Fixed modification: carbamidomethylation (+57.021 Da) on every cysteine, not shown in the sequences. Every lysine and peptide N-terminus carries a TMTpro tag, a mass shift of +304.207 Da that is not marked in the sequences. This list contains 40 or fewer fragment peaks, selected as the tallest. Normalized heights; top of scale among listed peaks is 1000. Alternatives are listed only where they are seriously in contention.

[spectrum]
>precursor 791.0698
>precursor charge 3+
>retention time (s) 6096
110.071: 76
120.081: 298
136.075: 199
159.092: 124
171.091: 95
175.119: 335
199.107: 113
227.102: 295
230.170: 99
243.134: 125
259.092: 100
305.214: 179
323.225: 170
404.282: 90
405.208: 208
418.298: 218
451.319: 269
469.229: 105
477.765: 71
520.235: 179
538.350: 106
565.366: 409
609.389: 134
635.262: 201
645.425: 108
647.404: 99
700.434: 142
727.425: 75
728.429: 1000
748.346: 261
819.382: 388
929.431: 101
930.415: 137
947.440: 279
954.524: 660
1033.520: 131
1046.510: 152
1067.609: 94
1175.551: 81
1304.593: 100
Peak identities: 175.119 [y1 +R], 405.208 [y3 +TE], 520.235 [y4 +D], 635.262 [y5 +D], 748.346 [y6 +L], 819.382 [y7 +A], 947.440 [y8 +Q], 1046.510 [y9 +V], 1175.551 [y10 +E], 1304.593 [y11 +E], 418.298 [b1 +I], 565.366 [b2 +F], 728.429 [b3 +Y], 954.524 [b5 +PE], 1067.609 [b6 +I], 929.431 [y8-H2O], 930.415 [y8-NH3], 700.434 [a3], 199.107 [int. PE-CO], 227.102 [int. PE], 243.134 [int. EI], 259.092 [int. EE], 469.229 [int. PEIE], 120.081 [immonium F], 136.075 [immonium Y], 305.214 [intact tag]
Call: IFYPEIEEVQALDDTER 99%
Formula: C100[13C]7H164N22[15N]2O36 | Theoretical neutral mass: 2370.1916 Da | Cleavages seen: 14 of 16 | Protein's organism: Homo sapiens | Measured neutral mass: 2370.188 Da

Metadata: The origin of the sample is Homo sapiens. Proteolysis: trypsin. The instrument was Orbitrap Exploris 480, and the fragmentation method was HCD.